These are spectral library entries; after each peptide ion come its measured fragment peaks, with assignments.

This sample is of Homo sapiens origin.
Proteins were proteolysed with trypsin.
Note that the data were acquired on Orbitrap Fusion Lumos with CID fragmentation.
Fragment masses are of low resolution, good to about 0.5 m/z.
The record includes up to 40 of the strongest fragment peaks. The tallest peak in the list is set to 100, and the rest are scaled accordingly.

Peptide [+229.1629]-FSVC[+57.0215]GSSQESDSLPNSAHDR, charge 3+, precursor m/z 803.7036
mz 398.91, abundance 37, id y7²⁺
mz 427.29, abundance 11, id y3
mz 498.56, abundance 14
mz 563.43, abundance 27, id b3
mz 564.41, abundance 10, id b3 13C
mz 585.36, abundance 11, id y5
mz 606.29, abundance 17
mz 606.90, abundance 23
mz 699.38, abundance 10, id y6
mz 723.49, abundance 27, id b4
mz 724.47, abundance 15, id b4 13C
mz 733.38, abundance 11
mz 742.17, abundance 16, id b12-H2O²⁺
mz 750.83, abundance 10, id b12²⁺
mz 751.43, abundance 18
mz 779.46, abundance 13, id y7-NH3
mz 780.44, abundance 22, id b5
mz 792.25, abundance 12
mz 796.46, abundance 100, id y7
mz 797.45, abundance 49, id y7 13C
mz 867.55, abundance 29, id b6
mz 868.49, abundance 18, id b6 13C
mz 909.55, abundance 13, id y8
mz 954.53, abundance 18, id b7
mz 955.54, abundance 13, id b7 13C
mz 996.59, abundance 14, id y9
mz 997.67, abundance 11
mz 1061.10, abundance 14
mz 1082.60, abundance 17, id b8
mz 1083.61, abundance 15, id b8 13C
mz 1118.47, abundance 19, id b19²⁺
mz 1198.64, abundance 13, id y11
mz 1199.65, abundance 16
mz 1211.64, abundance 14, id b9
mz 1212.63, abundance 13, id b9 13C
mz 1413.72, abundance 9, id b11
mz 1414.69, abundance 10, id b11 13C
mz 1483.72, abundance 9, id b12-NH3
mz 1613.88, abundance 13, id b13
mz 1614.85, abundance 25
Confidence: 0.99

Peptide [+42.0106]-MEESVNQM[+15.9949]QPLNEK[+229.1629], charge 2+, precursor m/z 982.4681
mz 328.13, abundance 4
mz 376.29, abundance 11, id y1
mz 501.22, abundance 15, id b4-H2O
mz 505.41, abundance 11, id y2
mz 518.20, abundance 9
mz 519.22, abundance 3
mz 600.28, abundance 23, id b5-H2O
mz 617.17, abundance 4, id y8²⁺
mz 618.31, abundance 6, id b5
mz 619.44, abundance 16, id y3
mz 673.92, abundance 6, id y9²⁺
mz 704.42, abundance 5, id a6
mz 758.24, abundance 5
mz 767.02, abundance 20, id y11²⁺
mz 811.58, abundance 4, id y5-H2O
mz 812.55, abundance 4
mz 822.66, abundance 4, id y12-H2O²⁺
mz 828.74, abundance 6
mz 829.62, abundance 100, id y5
mz 830.55, abundance 4, id y5 13C
mz 831.55, abundance 8, id y12²⁺
mz 860.44, abundance 20, id b7
mz 887.32, abundance 8
mz 896.03, abundance 17, id y13²⁺
mz 940.61, abundance 6, id y6-NH3
mz 942.05, abundance 5
mz 950.53, abundance 9
mz 957.67, abundance 32, id y6
mz 962.45, abundance 6
mz 964.82, abundance 11
mz 990.43, abundance 4, id b8-NH3
mz 1007.52, abundance 31, id b8
mz 1104.70, abundance 29, id y7
mz 1118.50, abundance 9, id b9-NH3
mz 1135.55, abundance 19, id b9
mz 1232.72, abundance 14, id y8
mz 1329.75, abundance 7, id y9-NH3
mz 1345.74, abundance 8, id b11
mz 1346.81, abundance 42, id y9
mz 1588.77, abundance 17, id b13
Confidence: 0.99

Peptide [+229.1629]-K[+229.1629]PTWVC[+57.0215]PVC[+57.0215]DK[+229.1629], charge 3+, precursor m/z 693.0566
mz 230.15, abundance 4
mz 294.21, abundance 5, id b1²⁺
mz 357.19, abundance 4
mz 376.29, abundance 23, id y1
mz 393.29, abundance 4, id b3²⁺
mz 424.27, abundance 17, id y5²⁺
mz 472.35, abundance 16
mz 486.34, abundance 25, id b4²⁺
mz 491.36, abundance 13, id y2
mz 495.52, abundance 4, id y6-H2O²⁺
mz 504.29, abundance 13, id y6²⁺
mz 521.93, abundance 13
mz 535.92, abundance 48, id b5²⁺
mz 570.45, abundance 14
mz 587.55, abundance 14, id b1
mz 593.97, abundance 8
mz 597.07, abundance 5
mz 601.92, abundance 33
mz 615.87, abundance 100, id b6²⁺
mz 616.54, abundance 9
mz 619.18, abundance 6
mz 651.42, abundance 40, id y3
mz 671.65, abundance 13
mz 678.26, abundance 4
mz 714.06, abundance 17, id b8²⁺
mz 750.47, abundance 8, id y4
mz 793.95, abundance 6, id b9²⁺
mz 847.57, abundance 74, id y5
mz 848.55, abundance 8, id y5 13C
mz 851.58, abundance 30, id b10²⁺
mz 924.53, abundance 4
mz 960.33, abundance 25
mz 961.34, abundance 13
mz 962.13, abundance 11
mz 971.72, abundance 7, id b4
mz 1007.54, abundance 24, id y6
mz 1070.80, abundance 19, id b5
mz 1106.67, abundance 7, id y7
mz 1230.81, abundance 14, id b6
mz 1490.77, abundance 5, id y10
Confidence: 0.99

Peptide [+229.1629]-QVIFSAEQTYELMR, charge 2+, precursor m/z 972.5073
mz 358.27, abundance 34, id b1
mz 457.38, abundance 40, id b2
mz 570.41, abundance 35, id b3
mz 608.36, abundance 11
mz 717.58, abundance 29, id b4
mz 804.64, abundance 18, id b5
mz 806.48, abundance 18
mz 812.58, abundance 11, id y6
mz 816.48, abundance 24
mz 817.50, abundance 12
mz 822.50, abundance 23
mz 859.85, abundance 12
mz 875.82, abundance 16
mz 890.43, abundance 15
mz 908.43, abundance 100
mz 936.34, abundance 10
mz 940.57, abundance 56, id y7
mz 941.57, abundance 11, id y7 13C
mz 943.76, abundance 16
mz 948.57, abundance 26
mz 950.62, abundance 13
mz 952.58, abundance 41
mz 954.60, abundance 33
mz 956.01, abundance 11
mz 963.72, abundance 15, id p-H2O²⁺
mz 1004.71, abundance 21, id b7
mz 1069.61, abundance 12, id y8
mz 1132.83, abundance 12, id b8
mz 1140.61, abundance 19, id y9
mz 1224.05, abundance 16
mz 1227.63, abundance 47, id y10
mz 1232.92, abundance 15
mz 1374.74, abundance 84, id y11
mz 1487.81, abundance 53, id y12
mz 1525.86, abundance 18, id b11
mz 1586.84, abundance 56, id y13
mz 1714.89, abundance 12
mz 1785.99, abundance 21
mz 1786.97, abundance 20
mz 1789.94, abundance 13
Confidence: 0.99

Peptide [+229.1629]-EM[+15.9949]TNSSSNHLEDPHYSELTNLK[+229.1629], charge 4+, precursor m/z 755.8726
mz 376.32, abundance 10, id y1
mz 489.40, abundance 6, id y2
mz 600.07, abundance 3
mz 603.47, abundance 12, id y3
mz 604.43, abundance 3, id y3 13C
mz 609.16, abundance 5
mz 617.54, abundance 5, id b9²⁺
mz 663.57, abundance 5
mz 672.52, abundance 3
mz 674.11, abundance 6
mz 692.76, abundance 3
mz 698.59, abundance 4
mz 704.54, abundance 11, id y4
mz 705.59, abundance 4, id y4 13C
mz 707.35, abundance 25
mz 708.16, abundance 7
mz 715.93, abundance 63, id y10²⁺
mz 716.56, abundance 59
mz 724.20, abundance 30
mz 727.34, abundance 4
mz 729.60, abundance 8
mz 734.87, abundance 3
mz 735.74, abundance 16, id b17³⁺
mz 738.35, abundance 5
mz 740.22, abundance 7
mz 747.37, abundance 4
mz 764.19, abundance 14
mz 773.41, abundance 8, id y11²⁺ or b18³⁺
mz 776.52, abundance 3
mz 787.50, abundance 6
mz 795.86, abundance 73, id b12²⁺
mz 796.48, abundance 100
mz 801.04, abundance 12
mz 807.02, abundance 7
mz 817.63, abundance 4, id y5
mz 838.89, abundance 6
mz 845.13, abundance 14
mz 882.79, abundance 19
mz 913.50, abundance 3
mz 1033.68, abundance 4, id y7
Confidence: 0.99

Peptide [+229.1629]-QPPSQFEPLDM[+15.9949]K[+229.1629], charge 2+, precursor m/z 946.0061
mz 330.25, abundance 2
mz 358.23, abundance 8, id b1
mz 459.37, abundance 5
mz 523.39, abundance 6, id y2
mz 686.39, abundance 1
mz 729.16, abundance 2
mz 730.14, abundance 1
mz 735.51, abundance 16
mz 767.49, abundance 28, id b5
mz 770.16, abundance 1
mz 784.61, abundance 3
mz 848.62, abundance 5, id y5
mz 905.01, abundance 1
mz 905.64, abundance 2
mz 914.12, abundance 100
mz 916.97, abundance 2
mz 921.54, abundance 11
mz 937.21, abundance 2
mz 1011.58, abundance 4
mz 1043.63, abundance 5, id b7
mz 1113.40, abundance 2
mz 1114.09, abundance 1
mz 1124.62, abundance 1
mz 1339.77, abundance 1
mz 1368.80, abundance 14, id b10
mz 1369.89, abundance 1, id b10 13C
mz 1436.81, abundance 1
mz 1469.87, abundance 8
mz 1533.89, abundance 18, id y11
mz 1534.92, abundance 1, id y11 13C
Confidence: 0.99